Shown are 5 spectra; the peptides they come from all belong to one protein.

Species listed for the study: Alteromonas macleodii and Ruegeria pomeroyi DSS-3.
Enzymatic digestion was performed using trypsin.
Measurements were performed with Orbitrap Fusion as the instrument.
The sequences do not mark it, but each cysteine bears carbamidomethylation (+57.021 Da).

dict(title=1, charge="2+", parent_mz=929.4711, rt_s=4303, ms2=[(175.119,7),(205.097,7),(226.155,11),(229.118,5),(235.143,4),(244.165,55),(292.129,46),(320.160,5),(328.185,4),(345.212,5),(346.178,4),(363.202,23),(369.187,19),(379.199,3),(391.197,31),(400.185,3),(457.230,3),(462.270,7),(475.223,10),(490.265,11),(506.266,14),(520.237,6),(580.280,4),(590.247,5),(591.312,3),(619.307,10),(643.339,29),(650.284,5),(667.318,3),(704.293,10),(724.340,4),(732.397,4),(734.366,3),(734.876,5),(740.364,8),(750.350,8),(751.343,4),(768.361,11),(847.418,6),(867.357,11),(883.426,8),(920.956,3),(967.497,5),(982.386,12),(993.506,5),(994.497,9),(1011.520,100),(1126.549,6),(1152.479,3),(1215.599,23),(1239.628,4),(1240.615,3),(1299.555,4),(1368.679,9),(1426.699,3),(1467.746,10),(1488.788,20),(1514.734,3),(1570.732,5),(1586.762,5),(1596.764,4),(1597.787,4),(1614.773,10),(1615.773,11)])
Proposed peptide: AGYVVEIDPRDPNSTPK 99%
Peak identities:
226.16 y2-18
229.12 internal VE
244.17 y2
292.13 b3
320.16 internal GYV
328.19 y3-17
345.21 y3
363.20 a4
369.19 internal DPR
391.20 b4
400.19 internal PNST
457.23 internal VEID
462.27 a5
490.27 b5
506.27 y9^2+
580.28 internal PRDPN
591.31 a6
619.31 b6
643.34 y6
667.32 internal PRDPNS
732.40 b7
847.42 b8
920.96 parent-17^2+
993.51 y9-18
994.50 y9-17
1011.52 y9
1126.55 y10
1215.60 b11
1239.63 y11
1368.68 y12
1426.70 b13
1467.75 y13
1596.76 b15-18
1614.77 b15
1615.77 b15 M+1

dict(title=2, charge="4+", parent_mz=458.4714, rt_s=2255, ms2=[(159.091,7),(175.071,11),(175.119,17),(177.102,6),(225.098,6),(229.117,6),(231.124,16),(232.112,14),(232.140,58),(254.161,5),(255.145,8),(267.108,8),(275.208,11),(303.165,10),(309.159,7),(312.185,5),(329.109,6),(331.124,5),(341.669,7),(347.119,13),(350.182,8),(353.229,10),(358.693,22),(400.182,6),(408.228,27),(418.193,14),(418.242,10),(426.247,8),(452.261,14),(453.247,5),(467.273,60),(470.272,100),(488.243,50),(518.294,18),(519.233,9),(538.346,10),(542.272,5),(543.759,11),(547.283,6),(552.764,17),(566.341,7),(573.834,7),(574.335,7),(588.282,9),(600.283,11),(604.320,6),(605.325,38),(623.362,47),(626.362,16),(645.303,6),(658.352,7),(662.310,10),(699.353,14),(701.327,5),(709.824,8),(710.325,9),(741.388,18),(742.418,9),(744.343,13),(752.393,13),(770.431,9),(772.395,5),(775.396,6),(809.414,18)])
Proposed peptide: FKHENAECVVNRDGR 99%
Peak identities:
175.12 y1
232.14 y2
309.16 y5^2+
350.18 y6-17^2+
358.69 y6^2+
408.23 y7^2+
488.24 y8^2+
519.23 y13^3+
542.27 b4
543.76 y9-18^2+
552.76 y9^2+
588.28 y10^2+
600.28 y5-17
645.30 y11^2+
699.35 y6-17
709.82 y12^2+
710.33 b6-17
Likely co-fragmented peptide: SSDGVPTPR, charge 2, m/z 458.23; its peaks: b2 175.07, b4 347.12, y4 470.27, y6 626.36, y7 741.39

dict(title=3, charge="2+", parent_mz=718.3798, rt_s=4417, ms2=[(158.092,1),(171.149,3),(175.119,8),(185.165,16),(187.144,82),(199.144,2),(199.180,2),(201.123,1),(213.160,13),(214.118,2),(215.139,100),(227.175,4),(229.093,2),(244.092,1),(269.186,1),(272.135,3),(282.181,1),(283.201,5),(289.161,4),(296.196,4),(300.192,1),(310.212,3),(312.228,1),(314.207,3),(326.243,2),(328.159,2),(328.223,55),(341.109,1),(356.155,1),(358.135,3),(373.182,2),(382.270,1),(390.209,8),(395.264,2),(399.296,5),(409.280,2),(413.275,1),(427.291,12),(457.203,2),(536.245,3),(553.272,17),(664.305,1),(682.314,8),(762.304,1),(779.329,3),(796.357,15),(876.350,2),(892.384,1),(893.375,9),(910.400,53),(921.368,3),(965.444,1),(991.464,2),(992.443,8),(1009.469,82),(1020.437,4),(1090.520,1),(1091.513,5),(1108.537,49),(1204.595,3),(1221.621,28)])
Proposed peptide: TLLVVNNEYTNR 99%
Peak identities:
158.09 y1-17
171.15 internal VV-28
175.12 y1
185.17 internal LV-28
187.14 a2
199.14 internal VV
199.18 internal LL-28
213.16 internal LV
214.12 internal VN
215.14 b2
227.18 internal LL
229.09 internal NN
244.09 internal NE
272.14 y2-17
289.16 y2
310.21 b3-18
312.23 internal LVV
326.24 internal LLV
328.16 internal VNN
328.22 b3
358.14 internal NNE
373.18 y3-17
390.21 y3
399.30 a4
409.28 b4-18
427.29 b4
457.20 internal VNNE
536.25 y4-17
553.27 y4
664.31 y5-18
682.31 y5
779.33 y6-17
796.36 y6
892.38 y7-18
893.38 y7-17
910.40 y7
991.46 y8-18
992.44 y8-17
1009.47 y8
1090.52 y9-18
1091.51 y9-17
1108.54 y9
1204.60 y10-17
1221.62 y10

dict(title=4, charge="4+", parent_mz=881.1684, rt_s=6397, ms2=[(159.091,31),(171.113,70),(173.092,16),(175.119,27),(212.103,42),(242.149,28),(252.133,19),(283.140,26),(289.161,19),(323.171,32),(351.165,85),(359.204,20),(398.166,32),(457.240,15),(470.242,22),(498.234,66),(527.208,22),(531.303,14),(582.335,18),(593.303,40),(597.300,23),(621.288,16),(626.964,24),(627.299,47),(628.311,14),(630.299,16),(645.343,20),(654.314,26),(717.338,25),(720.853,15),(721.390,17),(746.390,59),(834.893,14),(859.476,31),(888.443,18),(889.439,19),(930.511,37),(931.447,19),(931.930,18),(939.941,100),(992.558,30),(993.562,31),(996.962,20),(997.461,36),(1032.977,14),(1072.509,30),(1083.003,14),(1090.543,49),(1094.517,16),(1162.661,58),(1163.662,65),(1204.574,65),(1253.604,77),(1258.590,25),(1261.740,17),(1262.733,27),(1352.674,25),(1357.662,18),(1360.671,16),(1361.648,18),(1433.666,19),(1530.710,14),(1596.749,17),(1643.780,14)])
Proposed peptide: LGATTMDRPEWVTANPNADEVYCALTNNKNR 99%
Peak identities:
159.09 W immonium
171.11 b2
173.09 internal AT
175.12 y1
212.10 internal NP
242.15 b3
283.14 internal ANP
289.16 y2
323.17 y5^2+
398.17 internal PNAD
498.23 internal DRPE
527.21 internal PNADE
531.30 y4
621.29 b11-17^2+
626.96 y16^3+
627.30 y16^3+ M+1
628.31 y5-17
645.34 y5
720.85 b13-18^2+
746.39 y6
859.48 y7
930.51 y8
939.94 y16^2+
996.96 y17^2+
997.46 y17^2+ M+1
1072.51 b10
1083.00 y19^2+
1090.54 y9
1253.60 y10
1258.59 b11
1352.67 y11
1357.66 b12
1530.71 y26-18^2+
1596.75 y13
1643.78 b15

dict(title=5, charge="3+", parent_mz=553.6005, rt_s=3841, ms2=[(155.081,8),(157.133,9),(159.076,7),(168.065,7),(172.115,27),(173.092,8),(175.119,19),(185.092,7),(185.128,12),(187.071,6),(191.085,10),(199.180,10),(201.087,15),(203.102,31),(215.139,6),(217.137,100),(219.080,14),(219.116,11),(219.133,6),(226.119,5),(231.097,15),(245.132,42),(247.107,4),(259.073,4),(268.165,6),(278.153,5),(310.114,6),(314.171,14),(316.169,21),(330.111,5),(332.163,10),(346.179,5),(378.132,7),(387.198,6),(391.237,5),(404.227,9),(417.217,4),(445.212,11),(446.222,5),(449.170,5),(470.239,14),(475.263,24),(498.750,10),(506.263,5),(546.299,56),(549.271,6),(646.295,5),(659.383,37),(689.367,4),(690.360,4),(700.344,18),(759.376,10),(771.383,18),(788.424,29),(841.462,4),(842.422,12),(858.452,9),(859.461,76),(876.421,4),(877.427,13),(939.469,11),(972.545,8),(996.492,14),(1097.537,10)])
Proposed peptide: TEM[Oxidation]ALTGPAAGHDLMK 99%
Peak identities:
203.10 a2
226.12 internal GPA
231.10 b2
278.15 y2
310.11 internal GHD
332.16 internal M[Oxidation]AL
378.13 b3
391.24 y3
449.17 b4
470.24 y9^2+
498.75 y10^2+
506.26 y4
549.27 y11^2+
700.34 y6
771.38 y7
842.42 y8
939.47 y9
996.49 y10
1097.54 y11

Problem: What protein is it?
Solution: Twin-arginine translocation pathway signal sequence domain protein (SPO1860, Q5LSA8, Ruegeria pomeroyi).

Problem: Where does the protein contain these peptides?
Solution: TLLVVNNEYTNR (136-147), TEMALTGPAAGHDLMK (202-217), AGYVVEIDPRDPNSTPK (301-317), FKHENAECVVNRDGR (325-339), LGATTMDRPEWVTANPNADEVYCALTNNKNR (416-446).

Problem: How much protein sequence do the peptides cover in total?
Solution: Covered: 91 of 627 residues = 15%.